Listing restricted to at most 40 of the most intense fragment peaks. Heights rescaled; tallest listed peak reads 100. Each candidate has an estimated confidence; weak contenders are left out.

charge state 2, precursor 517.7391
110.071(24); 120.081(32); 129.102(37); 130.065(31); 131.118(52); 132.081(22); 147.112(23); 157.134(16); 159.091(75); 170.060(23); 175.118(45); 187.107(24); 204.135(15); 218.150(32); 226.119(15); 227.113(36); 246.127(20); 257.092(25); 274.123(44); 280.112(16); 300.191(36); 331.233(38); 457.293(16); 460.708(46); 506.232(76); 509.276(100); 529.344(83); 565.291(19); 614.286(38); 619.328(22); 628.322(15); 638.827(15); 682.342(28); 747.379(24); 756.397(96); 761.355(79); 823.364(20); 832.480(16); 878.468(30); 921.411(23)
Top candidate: LC(cam)FSTAQHA, 65%; else another sequence or form, 35%
Observed mass: 1033.464 Da
Fragment matches: y7 = 761.355; b2 = 274.123; y6 = 614.286; y2 = 227.113; immonium F = 120.081; immonium H = 110.071; a2 = 246.127

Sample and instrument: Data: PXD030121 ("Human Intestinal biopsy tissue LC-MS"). The material is from Homo sapiens. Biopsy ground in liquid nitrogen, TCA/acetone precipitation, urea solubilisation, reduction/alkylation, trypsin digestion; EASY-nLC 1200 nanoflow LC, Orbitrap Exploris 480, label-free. Experimental condition: material: colon biopsy tissue; clinical group: severe ulcerative colitis; treatment: none (no infliximab history). For digestion, trypsin was used. The instrument was Orbitrap Exploris 480, and the fragmentation method was HCD.